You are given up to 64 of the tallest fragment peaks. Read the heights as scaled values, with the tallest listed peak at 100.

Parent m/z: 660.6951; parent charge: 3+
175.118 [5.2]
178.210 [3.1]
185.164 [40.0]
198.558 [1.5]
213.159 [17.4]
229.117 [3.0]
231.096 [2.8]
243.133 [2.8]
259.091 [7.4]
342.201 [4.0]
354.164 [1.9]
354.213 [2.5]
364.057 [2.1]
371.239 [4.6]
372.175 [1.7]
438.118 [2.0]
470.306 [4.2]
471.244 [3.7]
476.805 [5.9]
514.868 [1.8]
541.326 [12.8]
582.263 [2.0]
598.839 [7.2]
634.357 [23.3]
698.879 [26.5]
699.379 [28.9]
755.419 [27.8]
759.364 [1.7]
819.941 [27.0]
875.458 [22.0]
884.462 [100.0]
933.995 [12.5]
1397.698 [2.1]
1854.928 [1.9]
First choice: LVEELEADENRLVVPVR 99%
Modifications: none | Monoisotopic mass: 1979.0688 Da | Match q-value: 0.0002 | Protein's organism: Mycolicibacterium smegmatis | Measured neutral mass: 1979.063 Da | Order not shown by the fragments: N10-V13, P15-V16
Peaks accounted for: [(884.462, "y15²⁺"), (185.164, "a2"), (699.379, "y12²⁺ isotope"), (755.419, "y13²⁺"), (819.941, "y14²⁺"), (698.879, "y12²⁺"), (634.357, "y11²⁺"), (875.458, "y15-H2O²⁺"), (213.159, "b2"), (541.326, "y9²⁺"), (933.995, "y16²⁺"), (259.091, "int. EE"), (598.839, "y10²⁺"), (476.805, "y8²⁺"), (175.118, "y1"), (371.239, "y3"), (470.306, "y4"), (342.201, "b3"), (471.244, "b4"), (229.117, "int. VE"), (243.133, "int. EL"), (231.096, "int. EE-CO"), (354.213, "y3-NH3"), (354.164, "int. EEL-H2O"), (372.175, "int. EEL")]

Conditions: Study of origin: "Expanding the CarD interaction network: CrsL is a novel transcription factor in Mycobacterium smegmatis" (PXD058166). Sample organism: Mycolicibacterium smegmatis. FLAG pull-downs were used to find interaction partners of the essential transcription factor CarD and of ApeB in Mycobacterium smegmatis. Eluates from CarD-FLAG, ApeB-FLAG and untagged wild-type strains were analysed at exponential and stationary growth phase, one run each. Recorded for this sample: material: cells; genotype: wild type (untagged); time: stationary phase (24 h); medium: Middlebrook 7H9 with 0.2% glycerol and 0.05% Tween 80; extract: anti-FLAG immunoprecipitation eluate. Proteins were cut into peptides with trypsin. Recorded with HCD fragmentation (instrument: Orbitrap Fusion Lumos).